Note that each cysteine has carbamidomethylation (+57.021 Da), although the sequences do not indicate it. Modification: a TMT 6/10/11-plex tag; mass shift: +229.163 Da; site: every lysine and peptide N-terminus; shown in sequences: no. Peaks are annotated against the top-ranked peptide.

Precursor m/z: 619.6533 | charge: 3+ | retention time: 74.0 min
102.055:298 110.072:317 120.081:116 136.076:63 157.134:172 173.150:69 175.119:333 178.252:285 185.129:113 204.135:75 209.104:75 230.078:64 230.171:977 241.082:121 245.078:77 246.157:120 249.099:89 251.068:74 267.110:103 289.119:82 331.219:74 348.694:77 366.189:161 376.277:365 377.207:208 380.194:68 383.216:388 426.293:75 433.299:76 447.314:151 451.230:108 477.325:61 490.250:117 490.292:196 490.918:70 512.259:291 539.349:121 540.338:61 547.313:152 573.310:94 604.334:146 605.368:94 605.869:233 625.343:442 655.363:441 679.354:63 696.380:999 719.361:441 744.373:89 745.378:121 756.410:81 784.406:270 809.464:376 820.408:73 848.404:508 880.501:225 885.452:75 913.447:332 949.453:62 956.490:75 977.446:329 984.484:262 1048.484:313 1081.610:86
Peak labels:
* 102.06 = imm. E
* 110.07 = imm. H
* 157.13 = int(AI-CO)
* 175.12 = y1+
* 185.13 = int(AI)
* 209.10 = int(HA)
* 230.08 = int(GGD)
* 230.17 = tag ion
* 245.08 = int(DE)
* 246.16 = y2+
* 249.10 = int(EH-H2O)
* 267.11 = int(EH)
* 348.69 = y6++
* 366.19 = y3-NH3+
* 377.21 = b1+
* 380.19 = int(LEH)
* 383.22 = y3+
* 426.29 = b2-CH4SO+
* 451.23 = int(ALEH)
* 490.29 = b2+
* 512.26 = y4+
* 540.34 = b4-CH4SO+
* 547.31 = b3+
* 604.33 = b4+
* 625.34 = y5+
* 655.36 = b5-CH4SO+
* 679.35 = y6-NH3+
* 696.38 = y6+
* 719.36 = b5+
* 784.41 = b6-CH4SO+
* 809.46 = y7+
* 820.41 = a6+
* 848.40 = b6+
* 880.50 = y8+
* 913.45 = b7-CH4SO+
* 949.45 = a7+
* 977.45 = b7+
* 984.48 = b8-CH4SO+
* 1048.48 = b8+
Best match: M(+15.99)LGGDEEAIALEHAR
Assignment confidence: high, 99%
Elemental formula: C75[13C]4H130N21[15N]O27S | Monoisotopic mass: 1855.9301 Da | Matched intensity: 77% | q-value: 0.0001 | Organism: Desulfitobacterium hafniense | Neutral mass: 1855.938 Da | Residues whose order the peaks leave open: none

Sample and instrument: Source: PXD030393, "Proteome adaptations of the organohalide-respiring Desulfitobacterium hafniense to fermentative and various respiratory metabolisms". Sample: Desulfitobacterium hafniense DCB-2. Cleaved with trypsin. Which instrument and fragmentation? Orbitrap Fusion Lumos and HCD.